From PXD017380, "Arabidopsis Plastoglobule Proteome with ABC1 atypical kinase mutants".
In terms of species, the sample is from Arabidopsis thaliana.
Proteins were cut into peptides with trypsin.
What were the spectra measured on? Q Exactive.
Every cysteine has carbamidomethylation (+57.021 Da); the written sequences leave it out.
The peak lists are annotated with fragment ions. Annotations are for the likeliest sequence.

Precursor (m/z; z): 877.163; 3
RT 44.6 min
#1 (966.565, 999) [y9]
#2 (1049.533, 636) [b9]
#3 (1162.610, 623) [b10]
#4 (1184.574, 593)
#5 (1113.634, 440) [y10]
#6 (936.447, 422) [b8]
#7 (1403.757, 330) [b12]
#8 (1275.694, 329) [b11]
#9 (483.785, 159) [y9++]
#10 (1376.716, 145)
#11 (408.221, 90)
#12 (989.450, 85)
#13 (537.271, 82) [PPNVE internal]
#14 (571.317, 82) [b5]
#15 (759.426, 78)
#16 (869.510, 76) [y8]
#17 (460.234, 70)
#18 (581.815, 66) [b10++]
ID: RLTAEYSDLLLQIFPPNVEILGK
Chance of being right: 0.90
Formula: C122H197N29O35; Theoretical neutral mass: 2628.4527 Da; Explained intensity: 80%; Bond coverage: 9 of 22; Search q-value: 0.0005; Precursor neutral mass: 2628.467 Da; Residues the ladder does not order: R1-E5, Y6-D8, P16-K23